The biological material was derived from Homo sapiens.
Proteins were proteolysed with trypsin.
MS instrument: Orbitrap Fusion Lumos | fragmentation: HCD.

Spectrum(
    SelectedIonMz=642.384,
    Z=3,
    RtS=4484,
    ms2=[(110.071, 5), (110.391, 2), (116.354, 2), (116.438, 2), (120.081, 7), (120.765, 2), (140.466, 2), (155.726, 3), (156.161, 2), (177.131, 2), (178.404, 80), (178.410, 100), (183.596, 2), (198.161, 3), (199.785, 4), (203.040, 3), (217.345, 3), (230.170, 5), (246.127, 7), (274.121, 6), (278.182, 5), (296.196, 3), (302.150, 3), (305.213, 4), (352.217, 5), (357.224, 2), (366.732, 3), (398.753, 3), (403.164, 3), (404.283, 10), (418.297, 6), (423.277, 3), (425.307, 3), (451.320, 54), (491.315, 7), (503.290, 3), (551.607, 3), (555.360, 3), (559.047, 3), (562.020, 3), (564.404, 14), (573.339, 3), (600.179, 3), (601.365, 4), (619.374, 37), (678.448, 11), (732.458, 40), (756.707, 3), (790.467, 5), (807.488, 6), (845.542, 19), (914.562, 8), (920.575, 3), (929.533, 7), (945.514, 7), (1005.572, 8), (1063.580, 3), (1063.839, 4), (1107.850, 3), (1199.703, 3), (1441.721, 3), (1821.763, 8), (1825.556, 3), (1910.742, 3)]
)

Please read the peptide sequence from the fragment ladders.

Neutral mass 1924.130 Da (precursor m/z 642.384, 3+).

The y ions, taken from the C-terminus, build up from water plus a proton (19.018):
y1 451.320: +432.302 = K(+304.21)
y2 564.404: +113.084 = L/I
y3 678.448: +114.044 = N
y4 807.488: +129.040 = E
y5 920.575: +113.087 = L/I
Step from the last y ion to MH+: 1004.56 = a gap of unknown composition

b series, read from the N-terminus, starting from a proton (1.007):
b1 404.283: +403.276 = V with the terminal +304.21
b2 491.315: +87.032 = S
b3 619.374: +128.059 = Q
b4 732.458: +113.084 = L/I
b5 845.542: +113.084 = L/I
b6 1005.572: +160.030 = C(+57.02)

So the match is [+304.2071]-VSQLLC[+57.0215]LENIK[+304.2071], and its mass works out to 1924.131 Da. The steps do not tell L from I, so the letters chosen there are not shown by the ladders.

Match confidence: 0.99
Fragment annotation: 451.320 (y1); 732.458 (b4); 619.374 (b3); 845.542 (b5); 564.404 (y2); 678.448 (y3); 404.283 (b1); 1005.572 (b6); 491.315 (b2); 807.488 (y4); 790.467 (y4-NH3); 305.213 (tag ion); 601.365 (b3-H2O); 1063.580 (y6-NH3); 920.575 (y5); 403.164 (C[+57.0215]LE internal)